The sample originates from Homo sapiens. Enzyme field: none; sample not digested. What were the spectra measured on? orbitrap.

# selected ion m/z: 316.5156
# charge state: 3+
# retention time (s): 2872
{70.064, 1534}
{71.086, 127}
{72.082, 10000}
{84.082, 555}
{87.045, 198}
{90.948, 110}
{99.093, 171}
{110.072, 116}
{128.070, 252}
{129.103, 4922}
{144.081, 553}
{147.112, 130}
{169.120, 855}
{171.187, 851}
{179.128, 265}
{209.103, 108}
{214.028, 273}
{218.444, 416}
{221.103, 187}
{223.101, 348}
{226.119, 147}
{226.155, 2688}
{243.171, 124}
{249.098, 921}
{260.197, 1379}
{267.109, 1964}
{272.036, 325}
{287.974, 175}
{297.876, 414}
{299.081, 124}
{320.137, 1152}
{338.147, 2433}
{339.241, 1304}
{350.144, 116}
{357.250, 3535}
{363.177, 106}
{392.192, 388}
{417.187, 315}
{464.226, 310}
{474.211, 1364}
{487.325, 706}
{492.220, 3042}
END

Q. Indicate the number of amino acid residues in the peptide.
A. Residue count: 9.

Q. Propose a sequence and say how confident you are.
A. EHAPGVPKI (confidence 98%)

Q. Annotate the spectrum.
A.
* 260.20 = y2
* 357.25 = y3
* 179.13 = y3++
* 267.11 = b2
* 338.15 = b3
* 492.22 = b5
* 243.17 = y2-NH3
* 339.24 = y3-H2O
* 249.10 = b2-H2O
* 320.14 = b3-H2O
* 417.19 = b4-H2O
* 474.21 = b5-H2O
* 464.23 = a5
* 209.10 = internal HA
* 226.12 = internal APG
* 226.16 = internal PK
* 363.18 = internal HAPG
* 70.06 = P immonium
* 72.08 = V immonium
* 84.08 = K-NH3 immonium
* 110.07 = H immonium

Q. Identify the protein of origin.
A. Ras-related protein Rab-40A (RAB40A, Q8WXH6), residues 114 to 122 (other genes whose proteins hold it: 2).